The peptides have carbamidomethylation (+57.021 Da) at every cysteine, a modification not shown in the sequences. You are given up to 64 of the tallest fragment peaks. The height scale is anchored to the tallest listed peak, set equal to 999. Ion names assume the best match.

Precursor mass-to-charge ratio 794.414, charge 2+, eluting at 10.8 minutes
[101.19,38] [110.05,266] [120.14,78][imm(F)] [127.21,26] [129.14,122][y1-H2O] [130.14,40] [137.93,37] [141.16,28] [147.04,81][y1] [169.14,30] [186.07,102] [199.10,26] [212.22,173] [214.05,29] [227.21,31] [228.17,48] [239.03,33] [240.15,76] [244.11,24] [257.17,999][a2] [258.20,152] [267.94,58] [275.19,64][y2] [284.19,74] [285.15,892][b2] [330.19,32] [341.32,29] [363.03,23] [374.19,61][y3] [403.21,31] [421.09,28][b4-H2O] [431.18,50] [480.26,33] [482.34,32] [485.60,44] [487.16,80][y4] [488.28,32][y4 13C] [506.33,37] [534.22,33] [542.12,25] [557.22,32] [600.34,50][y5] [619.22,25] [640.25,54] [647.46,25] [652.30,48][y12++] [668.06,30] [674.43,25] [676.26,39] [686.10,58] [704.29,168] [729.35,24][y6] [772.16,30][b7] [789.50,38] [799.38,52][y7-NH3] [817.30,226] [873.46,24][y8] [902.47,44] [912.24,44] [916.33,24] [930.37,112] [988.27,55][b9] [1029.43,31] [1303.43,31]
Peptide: HFPGEFGSEILVQK (confidence 0.99)
PTMs: none; Molecular formula: C74H110N18O21; Calculated monoisotopic mass: 1586.8093 Da; Bonds covered: 9 of 13; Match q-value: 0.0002; Observed mass: 1586.813 Da; Order not shown by the fragments: H1-F2, P3-F6

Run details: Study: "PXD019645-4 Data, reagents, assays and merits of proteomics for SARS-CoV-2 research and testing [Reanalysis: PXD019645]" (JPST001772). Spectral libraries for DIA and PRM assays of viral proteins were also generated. The enzyme used for digestion was trypsin. The experiment used Orbitrap Fusion Lumos as its mass spectrometer. The fragment scans are low resolution (about ±0.5 m/z).